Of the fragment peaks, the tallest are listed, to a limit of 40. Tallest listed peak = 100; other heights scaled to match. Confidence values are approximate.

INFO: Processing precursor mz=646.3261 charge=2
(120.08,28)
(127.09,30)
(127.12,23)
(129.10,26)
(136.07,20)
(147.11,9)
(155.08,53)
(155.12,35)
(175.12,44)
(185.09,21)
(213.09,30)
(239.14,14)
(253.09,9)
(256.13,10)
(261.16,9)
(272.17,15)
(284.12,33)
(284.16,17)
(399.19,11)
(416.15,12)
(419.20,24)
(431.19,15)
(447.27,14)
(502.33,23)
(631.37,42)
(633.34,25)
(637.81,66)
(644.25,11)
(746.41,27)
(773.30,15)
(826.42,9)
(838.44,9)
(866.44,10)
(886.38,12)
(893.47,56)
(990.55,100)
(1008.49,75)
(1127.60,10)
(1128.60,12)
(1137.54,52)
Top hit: (+26)-KEDFDELLTR
Confidence in the match: 0.90
Lower-ranked matches: none
Modifications: an acetaldehyde adduct on the N-terminus
Share of listed intensity explained: 48%
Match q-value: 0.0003
Protein: Carbamoyl-phosphate synthase, large subunit (carB, A5FNT7)
Observed mass: 1290.638 Da
Order not shown by the fragments: F4-D5, L7-T9
What each peak is:
m/z 120.08: Imm-F
m/z 127.12: a_1
m/z 155.12: b_1
m/z 175.12: y_1
m/z 284.16: b_2
m/z 399.19: b_3
m/z 502.33: y_4
m/z 631.37: y_5
m/z 637.81: prec-NH3^2+
m/z 644.25: b_5-NH3
m/z 773.30: b_6-NH3
m/z 886.38: b_7-NH3
m/z 893.47: y_7
m/z 1008.49: y_8
m/z 1137.54: y_9

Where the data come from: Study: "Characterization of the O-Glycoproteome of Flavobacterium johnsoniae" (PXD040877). The sample material stems from Flavobacterium johnsoniae UW101. Conditions of this sample: strain: UW101; material: soluble fraction; extract: SDS-PAGE gel bands, trypsin digest. Peptides were produced with trypsin as the protease. Source instrument: Orbitrap Fusion Lumos.